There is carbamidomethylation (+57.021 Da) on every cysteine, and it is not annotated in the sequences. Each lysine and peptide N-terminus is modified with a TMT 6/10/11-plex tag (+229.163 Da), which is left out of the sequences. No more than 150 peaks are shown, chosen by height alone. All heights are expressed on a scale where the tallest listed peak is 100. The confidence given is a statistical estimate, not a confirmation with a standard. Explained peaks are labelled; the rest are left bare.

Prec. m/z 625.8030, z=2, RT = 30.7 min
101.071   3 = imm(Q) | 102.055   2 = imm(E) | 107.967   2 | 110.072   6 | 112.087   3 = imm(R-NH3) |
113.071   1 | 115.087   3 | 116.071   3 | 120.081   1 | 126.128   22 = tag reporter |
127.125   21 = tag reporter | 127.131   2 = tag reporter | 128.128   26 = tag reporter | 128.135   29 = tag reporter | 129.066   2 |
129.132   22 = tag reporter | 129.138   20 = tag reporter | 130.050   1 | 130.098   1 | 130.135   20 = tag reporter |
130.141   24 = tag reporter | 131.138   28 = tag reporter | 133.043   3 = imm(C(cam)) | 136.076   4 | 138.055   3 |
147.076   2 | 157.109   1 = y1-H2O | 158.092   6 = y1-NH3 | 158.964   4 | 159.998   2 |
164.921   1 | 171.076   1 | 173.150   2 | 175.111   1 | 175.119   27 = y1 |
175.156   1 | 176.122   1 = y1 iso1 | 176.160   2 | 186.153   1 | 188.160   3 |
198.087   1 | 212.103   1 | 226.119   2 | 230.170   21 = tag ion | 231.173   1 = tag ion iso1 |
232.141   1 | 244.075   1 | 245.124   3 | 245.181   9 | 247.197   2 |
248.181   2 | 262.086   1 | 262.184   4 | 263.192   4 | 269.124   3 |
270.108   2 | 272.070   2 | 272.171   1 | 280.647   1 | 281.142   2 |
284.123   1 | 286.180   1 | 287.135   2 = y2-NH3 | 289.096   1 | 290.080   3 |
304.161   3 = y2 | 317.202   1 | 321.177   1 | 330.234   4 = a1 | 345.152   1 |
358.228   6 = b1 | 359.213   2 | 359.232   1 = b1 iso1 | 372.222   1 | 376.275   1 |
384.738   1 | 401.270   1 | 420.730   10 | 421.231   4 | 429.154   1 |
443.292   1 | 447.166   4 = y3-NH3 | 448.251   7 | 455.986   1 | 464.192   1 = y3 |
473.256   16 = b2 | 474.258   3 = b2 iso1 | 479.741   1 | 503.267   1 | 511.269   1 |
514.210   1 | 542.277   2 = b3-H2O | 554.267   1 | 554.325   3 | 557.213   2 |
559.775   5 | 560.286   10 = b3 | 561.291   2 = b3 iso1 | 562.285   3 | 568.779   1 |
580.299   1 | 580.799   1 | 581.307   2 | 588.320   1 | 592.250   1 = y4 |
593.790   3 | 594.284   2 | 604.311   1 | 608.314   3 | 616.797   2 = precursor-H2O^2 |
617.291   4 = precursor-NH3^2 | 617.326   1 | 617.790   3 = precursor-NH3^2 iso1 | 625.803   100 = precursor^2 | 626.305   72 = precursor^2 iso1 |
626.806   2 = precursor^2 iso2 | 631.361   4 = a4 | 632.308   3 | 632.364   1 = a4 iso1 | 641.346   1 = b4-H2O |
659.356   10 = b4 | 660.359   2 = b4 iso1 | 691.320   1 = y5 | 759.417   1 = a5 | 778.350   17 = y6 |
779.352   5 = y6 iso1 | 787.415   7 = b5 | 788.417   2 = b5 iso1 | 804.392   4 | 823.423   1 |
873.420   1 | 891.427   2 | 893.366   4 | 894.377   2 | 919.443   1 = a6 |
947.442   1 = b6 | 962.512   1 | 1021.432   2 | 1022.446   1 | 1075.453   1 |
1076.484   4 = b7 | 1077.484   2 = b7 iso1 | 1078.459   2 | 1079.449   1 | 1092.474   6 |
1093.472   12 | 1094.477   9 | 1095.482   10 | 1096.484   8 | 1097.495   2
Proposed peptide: QDSVQCER (99%)
Modified residues: only the fixed ones | Chemical formula: C46[13C]4H84N15[15N]O19S | Precursor mass error: -0.8 ppm | Share of listed intensity explained: 72% | Bonds covered: 7 of 7 | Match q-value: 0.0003 | Source protein: Nuclear receptor subfamily 2 group C member 1 (Nr2c1, Q505F1) | Protein positions: 168-175 | Protein's organism: Mus musculus | Order taken from the database: none

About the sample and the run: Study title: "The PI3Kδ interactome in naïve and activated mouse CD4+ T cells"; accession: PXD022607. The sample analysed here came from Mus musculus. Cleavage enzyme: trypsin. Which instrument and fragmentation? Q Exactive Plus and HCD.